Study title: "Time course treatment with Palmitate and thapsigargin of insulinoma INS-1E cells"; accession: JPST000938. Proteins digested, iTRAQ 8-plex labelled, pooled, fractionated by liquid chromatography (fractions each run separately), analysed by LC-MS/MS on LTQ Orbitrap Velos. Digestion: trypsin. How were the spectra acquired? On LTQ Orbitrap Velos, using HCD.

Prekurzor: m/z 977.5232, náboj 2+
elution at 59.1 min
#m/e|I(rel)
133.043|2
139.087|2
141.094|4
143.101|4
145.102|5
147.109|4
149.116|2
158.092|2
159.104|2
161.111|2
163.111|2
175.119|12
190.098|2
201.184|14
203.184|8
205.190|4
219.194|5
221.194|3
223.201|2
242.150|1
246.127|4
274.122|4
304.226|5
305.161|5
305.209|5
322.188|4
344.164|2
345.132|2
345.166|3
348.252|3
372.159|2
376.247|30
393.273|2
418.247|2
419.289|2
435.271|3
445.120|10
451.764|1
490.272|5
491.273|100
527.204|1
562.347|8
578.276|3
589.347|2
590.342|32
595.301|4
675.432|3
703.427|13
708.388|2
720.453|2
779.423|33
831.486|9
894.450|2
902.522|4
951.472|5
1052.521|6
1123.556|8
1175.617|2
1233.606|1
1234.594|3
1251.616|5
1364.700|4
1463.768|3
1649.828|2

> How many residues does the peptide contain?
It has 15 residues.

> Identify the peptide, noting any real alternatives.
[+304.2054]-ADVIQATGDAIC[+57.0215]IFR [0.99]

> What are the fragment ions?
y1+: 175.12
y2+: 322.19
y3+: 435.27
y4+: 595.30
y5+: 708.39
y6+: 779.42
y7+: 894.45
y8+: 951.47
y9+: 1052.52
y10+: 1123.56
y11+: 1251.62
y12+: 1364.70
y13+: 1463.77
b1+: 376.25
b2+: 491.27
b3+: 590.34
b4+: 703.43
b5+: 831.49
b6+: 902.52
b9+: 1175.62
y1-NH3+: 158.09
y2-NH3+: 305.16
y3-NH3+: 418.25
y4-NH3+: 578.28
y11-H2O+: 1233.61
y11-NH3+: 1234.59
a1+: 348.25
a3+: 562.35
a4+: 675.43
int. IQ: 242.15
int. IC[+57.0215]-CO: 246.13
int. IC[+57.0215]: 274.12
imm(C(cam)): 133.04
intact tag: 305.21

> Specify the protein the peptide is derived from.
FACT complex subunit SSRP1 (Ssrp1, Q04931, Rattus norvegicus), residues 189 to 203.

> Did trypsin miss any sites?
No.

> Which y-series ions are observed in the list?
y1, y2, y3, y4, y5, y6, y7, y8, y9, y10, y11, y12 and y13.

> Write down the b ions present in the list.
b1, b2, b3, b4, b5, b6 and b9.